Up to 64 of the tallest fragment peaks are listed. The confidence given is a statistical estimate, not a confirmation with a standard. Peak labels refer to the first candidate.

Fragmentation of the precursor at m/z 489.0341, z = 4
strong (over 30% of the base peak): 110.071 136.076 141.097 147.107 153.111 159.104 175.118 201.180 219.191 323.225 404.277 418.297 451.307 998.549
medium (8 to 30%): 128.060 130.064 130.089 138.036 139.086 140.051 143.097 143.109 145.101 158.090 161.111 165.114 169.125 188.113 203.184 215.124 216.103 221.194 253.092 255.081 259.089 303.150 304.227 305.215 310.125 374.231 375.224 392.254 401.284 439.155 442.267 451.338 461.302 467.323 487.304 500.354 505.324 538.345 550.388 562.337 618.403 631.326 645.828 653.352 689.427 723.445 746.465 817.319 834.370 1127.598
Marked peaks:
  451.307 y_1
  550.388 y_2
  418.297 b_1
  505.324 b_2
  618.403 b_3
  746.465 b_5
  442.267 b_6(2+)
  998.549 b_7
  1127.598 b_8
  645.828 b_9(2+)
  439.155 GHDE internal
  110.071 imm(H)
  136.076 imm(Y)
Interpretation: [+304.2054]-ISLAGHDEYIVK[+304.2054]
ID confidence: 0.99
Modifications: an iTRAQ 8-plex tag on the N-terminus and an iTRAQ 8-plex tag on K12
Theoretical neutral mass: 1952.1192 Da
Explained intensity: 30%
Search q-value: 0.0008
Neutral mass: 1952.107 Da

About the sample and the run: The sample derives from Arachis hypogaea. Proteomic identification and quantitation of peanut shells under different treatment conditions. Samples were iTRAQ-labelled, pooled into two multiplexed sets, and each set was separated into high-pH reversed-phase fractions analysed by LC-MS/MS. Sample details: run type: fraction series; material: shell; extract: high-pH reversed-phase peptide fraction; itraq channels: mixed treatment conditions. The proteins had been digested by trypsin. Acquired on TripleTOF 5600.